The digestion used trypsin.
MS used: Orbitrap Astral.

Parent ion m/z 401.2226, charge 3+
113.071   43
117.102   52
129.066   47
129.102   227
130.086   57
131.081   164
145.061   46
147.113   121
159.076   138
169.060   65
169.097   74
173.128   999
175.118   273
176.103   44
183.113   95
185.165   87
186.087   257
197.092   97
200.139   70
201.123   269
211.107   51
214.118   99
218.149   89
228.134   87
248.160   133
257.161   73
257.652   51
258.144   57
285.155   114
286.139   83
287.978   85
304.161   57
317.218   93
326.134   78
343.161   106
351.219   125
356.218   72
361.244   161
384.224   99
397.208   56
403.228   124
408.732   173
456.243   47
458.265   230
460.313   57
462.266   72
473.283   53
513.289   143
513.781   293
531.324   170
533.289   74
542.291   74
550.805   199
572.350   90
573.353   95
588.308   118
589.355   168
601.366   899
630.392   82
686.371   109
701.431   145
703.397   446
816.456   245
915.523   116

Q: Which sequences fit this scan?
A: TGQVDAVKVER
Estimated confidence: 0.99
Also possible: none in contention

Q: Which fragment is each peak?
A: 131.081 is a2+; 159.076 is b2+; 175.118 is y1+; 257.161 is y4-H2O++; 257.652 is y4-NH3++; 285.155 is int. GQV; 286.139 is int. VDA; 304.161 is y2+; 343.161 is int. QVD; 351.219 is y6++; 403.228 is y3+; 408.732 is y7++; 458.265 is y8++; 513.289 is y9-H2O++; 513.781 is y9-NH3++; 531.324 is y4+; 542.291 is y10-NH3++; 550.805 is y10++; 630.392 is y5+; 701.431 is y6+; 816.456 is y7+; 915.523 is y8+

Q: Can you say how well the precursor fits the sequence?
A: By calculation the m/z is 401.2227, which means an error of -0.2 ppm.

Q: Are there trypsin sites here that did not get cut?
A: Yes; the enzyme missed 1, after K8.

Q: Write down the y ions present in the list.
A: y1, y2, y3, y4, y5, y6, y7, y8 and y10.